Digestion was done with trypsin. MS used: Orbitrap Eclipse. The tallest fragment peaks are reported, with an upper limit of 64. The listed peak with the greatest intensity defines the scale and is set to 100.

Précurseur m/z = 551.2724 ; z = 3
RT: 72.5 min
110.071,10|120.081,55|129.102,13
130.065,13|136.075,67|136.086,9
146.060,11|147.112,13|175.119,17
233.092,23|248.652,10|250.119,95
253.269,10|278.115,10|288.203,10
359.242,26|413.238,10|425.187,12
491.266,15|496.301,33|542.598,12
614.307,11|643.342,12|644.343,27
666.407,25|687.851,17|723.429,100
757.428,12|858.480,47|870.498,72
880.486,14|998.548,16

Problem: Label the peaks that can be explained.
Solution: {"y1 +R": 175.119, "y2 +L": 288.203, "y3 +A": 359.242, "y4 +H": 496.301, "y4^2+": 248.652, "y6 +GL": 666.407, "y7 +G": 723.429, "y8 +F": 870.498, "y9 +Q": 998.548, "y11^2+ +DN": 614.307, "y12^2+ +F": 687.851, "b2 +NY": 278.115, "b3 +F": 425.187, "y9-NH3^2+": 491.266, "a2": 250.119, "immonium H": 110.071, "immonium F": 120.081, "immonium Y": 136.075}

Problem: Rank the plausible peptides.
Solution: NYFDNQFGGLHALR (very strong)

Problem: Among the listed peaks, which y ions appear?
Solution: y1, y2, y3, y4, y6, y7, y8, y9, y11 and y12.